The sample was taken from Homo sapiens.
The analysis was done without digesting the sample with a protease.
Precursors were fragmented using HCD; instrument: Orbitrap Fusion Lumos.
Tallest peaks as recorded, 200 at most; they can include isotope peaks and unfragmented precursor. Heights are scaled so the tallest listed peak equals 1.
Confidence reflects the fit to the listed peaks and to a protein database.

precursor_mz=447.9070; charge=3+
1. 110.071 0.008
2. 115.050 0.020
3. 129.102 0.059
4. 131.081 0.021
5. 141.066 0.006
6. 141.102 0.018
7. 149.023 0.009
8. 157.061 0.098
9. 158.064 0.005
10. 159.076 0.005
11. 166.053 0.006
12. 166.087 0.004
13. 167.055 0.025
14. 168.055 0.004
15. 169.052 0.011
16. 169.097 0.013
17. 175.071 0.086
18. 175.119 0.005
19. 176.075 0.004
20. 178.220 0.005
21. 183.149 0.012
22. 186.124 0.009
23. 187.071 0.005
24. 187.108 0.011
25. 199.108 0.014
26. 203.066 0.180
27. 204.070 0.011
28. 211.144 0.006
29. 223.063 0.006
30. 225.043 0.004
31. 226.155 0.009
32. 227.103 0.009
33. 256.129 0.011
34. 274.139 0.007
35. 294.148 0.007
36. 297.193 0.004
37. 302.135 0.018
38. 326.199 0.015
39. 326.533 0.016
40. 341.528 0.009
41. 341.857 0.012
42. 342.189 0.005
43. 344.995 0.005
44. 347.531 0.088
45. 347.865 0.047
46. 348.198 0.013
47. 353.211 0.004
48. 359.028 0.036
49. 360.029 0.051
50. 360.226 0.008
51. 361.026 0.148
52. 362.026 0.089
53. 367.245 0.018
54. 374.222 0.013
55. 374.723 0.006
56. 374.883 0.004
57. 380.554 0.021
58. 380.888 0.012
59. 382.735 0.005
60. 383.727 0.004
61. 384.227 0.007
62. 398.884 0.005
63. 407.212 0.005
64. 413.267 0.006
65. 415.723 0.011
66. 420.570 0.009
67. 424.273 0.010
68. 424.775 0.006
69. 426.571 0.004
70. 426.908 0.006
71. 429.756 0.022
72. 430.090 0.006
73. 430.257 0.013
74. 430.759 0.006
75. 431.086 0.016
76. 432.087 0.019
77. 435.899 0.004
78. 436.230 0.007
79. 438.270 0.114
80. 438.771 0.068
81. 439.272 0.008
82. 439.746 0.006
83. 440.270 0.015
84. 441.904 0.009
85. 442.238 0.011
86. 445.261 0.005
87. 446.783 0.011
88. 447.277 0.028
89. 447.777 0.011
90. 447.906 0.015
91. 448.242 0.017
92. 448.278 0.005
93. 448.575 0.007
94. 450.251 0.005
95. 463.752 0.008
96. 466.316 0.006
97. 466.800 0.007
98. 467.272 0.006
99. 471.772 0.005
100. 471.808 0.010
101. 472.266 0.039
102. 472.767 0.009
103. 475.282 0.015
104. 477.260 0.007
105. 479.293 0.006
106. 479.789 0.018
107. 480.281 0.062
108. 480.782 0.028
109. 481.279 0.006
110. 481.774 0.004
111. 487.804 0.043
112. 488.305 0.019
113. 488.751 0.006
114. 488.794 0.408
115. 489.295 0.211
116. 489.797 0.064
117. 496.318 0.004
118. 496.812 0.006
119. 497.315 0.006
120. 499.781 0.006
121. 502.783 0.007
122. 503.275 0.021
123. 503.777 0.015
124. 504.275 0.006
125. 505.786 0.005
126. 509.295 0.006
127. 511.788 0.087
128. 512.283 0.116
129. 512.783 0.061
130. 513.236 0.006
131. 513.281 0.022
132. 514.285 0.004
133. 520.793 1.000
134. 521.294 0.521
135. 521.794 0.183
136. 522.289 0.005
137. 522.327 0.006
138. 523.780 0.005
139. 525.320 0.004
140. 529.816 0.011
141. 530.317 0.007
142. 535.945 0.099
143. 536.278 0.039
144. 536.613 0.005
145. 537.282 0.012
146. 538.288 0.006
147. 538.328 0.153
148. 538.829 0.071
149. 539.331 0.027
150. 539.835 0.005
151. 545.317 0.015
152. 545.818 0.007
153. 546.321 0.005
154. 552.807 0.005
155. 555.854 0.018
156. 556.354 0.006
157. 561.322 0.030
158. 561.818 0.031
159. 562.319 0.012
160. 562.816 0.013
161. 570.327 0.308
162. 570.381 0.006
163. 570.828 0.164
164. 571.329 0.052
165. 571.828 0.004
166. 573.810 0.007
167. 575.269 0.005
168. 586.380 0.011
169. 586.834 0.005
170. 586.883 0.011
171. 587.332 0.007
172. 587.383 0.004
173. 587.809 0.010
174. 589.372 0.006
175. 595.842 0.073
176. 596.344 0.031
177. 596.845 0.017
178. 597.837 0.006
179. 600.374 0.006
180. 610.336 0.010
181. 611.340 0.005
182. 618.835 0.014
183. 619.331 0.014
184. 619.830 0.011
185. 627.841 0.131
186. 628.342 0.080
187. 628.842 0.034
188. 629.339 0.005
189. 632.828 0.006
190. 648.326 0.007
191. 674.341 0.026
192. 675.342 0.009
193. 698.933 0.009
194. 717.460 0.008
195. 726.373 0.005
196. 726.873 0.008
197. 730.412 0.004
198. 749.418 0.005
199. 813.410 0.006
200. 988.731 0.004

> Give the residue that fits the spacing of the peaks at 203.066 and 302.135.
It works out to 99.069, which fits valine (V) (residue mass 99.068).

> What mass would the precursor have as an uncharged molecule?
Subtract 1.00728 from the m/z and multiply the result by 3: 1340.699 Da.

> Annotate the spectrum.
[(110.071, "imm. H"), (166.053, "y1"), (175.071, "a2"), (176.075, "a2+i"), (183.149, "PI-CO internal"), (203.066, "b2"), (204.070, "b2+i"), (211.144, "PI internal"), (274.139, "a3"), (294.148, "y2"), (302.135, "b3"), (347.531, "y8^3"), (347.865, "y8^3+i"), (348.198, "y8^3+2i"), (367.245, "PIR internal"), (380.554, "y9^3"), (380.888, "y9^3+i"), (383.727, "y6-CH4SO^2"), (407.212, "y6-NH3^2"), (415.723, "y6^2"), (426.571, "prec-CH4SO^3"), (426.908, "prec-CH4SO^3+i"), (440.270, "y7-CH4SO^2"), (441.904, "prec-H2O^3"), (442.238, "prec-H2O^3+i"), (447.906, "prec^3"), (448.242, "prec^3+i"), (448.575, "prec^3+2i"), (450.251, "y3"), (463.752, "y7-NH3^2"), (466.316, "VPIR internal"), (472.266, "y7^2"), (472.767, "y7^2+i"), (488.794, "y8-CH4SO^2"), (489.295, "y8-CH4SO^2+i"), (489.797, "y8-CH4SO^2+2i"), (509.295, "HSRK internal"), (511.788, "y8-H2O^2"), (512.283, "y8-NH3^2"), (512.783, "y8-NH3^2+i"), (513.281, "y8-NH3^2+2i"), (520.793, "y8^2"), (521.294, "y8^2+i"), (521.794, "y8^2+2i"), (538.328, "y9-CH4SO^2"), (538.829, "y9-CH4SO^2+i"), (539.331, "y9-CH4SO^2+2i"), (539.835, "y9-CH4SO^2+3i"), (561.322, "y9-H2O^2"), (561.818, "y9-NH3^2"), (562.319, "y9-NH3^2+i"), (562.816, "y9-NH3^2+2i"), (570.327, "y9^2"), (570.828, "y9^2+i"), (571.329, "y9^2+2i"), (571.828, "y9^2+3i"), (595.842, "y10-CH4SO^2"), (596.344, "y10-CH4SO^2+i"), (596.845, "y10-CH4SO^2+2i"), (618.835, "y10-H2O^2"), (619.331, "y10-H2O^2+i"), (619.830, "y10-H2O^2+2i"), (627.841, "y10^2"), (628.342, "y10^2+i"), (628.842, "y10^2+2i"), (629.339, "y10^2+3i"), (674.341, "y5"), (675.342, "y5+i"), (813.410, "y6-NH3")]

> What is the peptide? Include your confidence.
SDVPIRHSRKM(+15.99)
Reliability: secure, 99%